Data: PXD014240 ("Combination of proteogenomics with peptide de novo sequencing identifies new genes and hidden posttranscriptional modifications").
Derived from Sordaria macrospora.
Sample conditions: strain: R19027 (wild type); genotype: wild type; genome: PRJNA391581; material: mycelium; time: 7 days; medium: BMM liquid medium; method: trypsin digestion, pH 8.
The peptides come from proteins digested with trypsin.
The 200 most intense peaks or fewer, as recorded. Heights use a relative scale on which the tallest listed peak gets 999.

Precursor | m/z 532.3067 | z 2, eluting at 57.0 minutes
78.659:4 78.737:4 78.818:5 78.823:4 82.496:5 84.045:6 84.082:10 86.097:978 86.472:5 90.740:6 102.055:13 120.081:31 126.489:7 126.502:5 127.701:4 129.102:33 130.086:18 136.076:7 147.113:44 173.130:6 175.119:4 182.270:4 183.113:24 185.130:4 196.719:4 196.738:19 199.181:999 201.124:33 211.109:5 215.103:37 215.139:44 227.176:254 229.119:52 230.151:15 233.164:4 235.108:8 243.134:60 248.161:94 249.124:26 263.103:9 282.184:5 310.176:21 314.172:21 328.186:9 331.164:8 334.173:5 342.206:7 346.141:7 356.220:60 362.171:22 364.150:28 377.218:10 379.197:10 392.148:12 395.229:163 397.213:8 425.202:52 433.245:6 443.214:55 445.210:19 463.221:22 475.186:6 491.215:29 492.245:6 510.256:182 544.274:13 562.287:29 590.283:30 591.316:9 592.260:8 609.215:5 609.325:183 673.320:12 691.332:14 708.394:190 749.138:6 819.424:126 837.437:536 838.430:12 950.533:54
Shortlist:
#1 LIEVVDFTK: 99%
Theoretical neutral mass: 1062.5961 Da | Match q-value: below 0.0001 | Protein match: Uncharacterized protein (SMACR_00206, A0A8S9A4A3) | Location: 86-94 | Taxon: Sordaria macrospora
Annotation: immonium E-H2O at 84.045 | immonium K-NH3 at 84.082 | immonium L/I at 86.097 | immonium E at 102.055 | immonium F at 120.081 | y(1)-H2O at 129.102 | y(1)-NH3 at 130.086 | y(1) at 147.113 | a(2) at 199.181 | internal EV-CO at 201.124 | internal EV-H2O at 211.109 | internal VD at 215.103 | internal IE-CO at 215.139 | b(2) at 227.176 | internal EV at 229.119 | y(2)-H2O at 230.151 | internal DF-CO at 235.108 | internal IE at 243.134 | y(2) at 248.161 | internal FT at 249.124 | internal DF at 263.103 | internal EVV-H2O at 310.176 | internal VVD at 314.172 | internal EVV at 328.186 | internal DFT-H2O at 346.141 | b(3) at 356.220 | internal VDF at 362.171 | internal DFT at 364.150 | y(3)-H2O at 377.218 | y(3) at 395.229 | internal EVVD at 443.214 | internal VDFT at 463.221 | y(4)-H2O at 492.245 | y(4) at 510.256 | y(5)-H2O at 591.316 | y(5) at 609.325 | y(6) at 708.394 | y(7)-H2O at 819.424 | y(7) at 837.437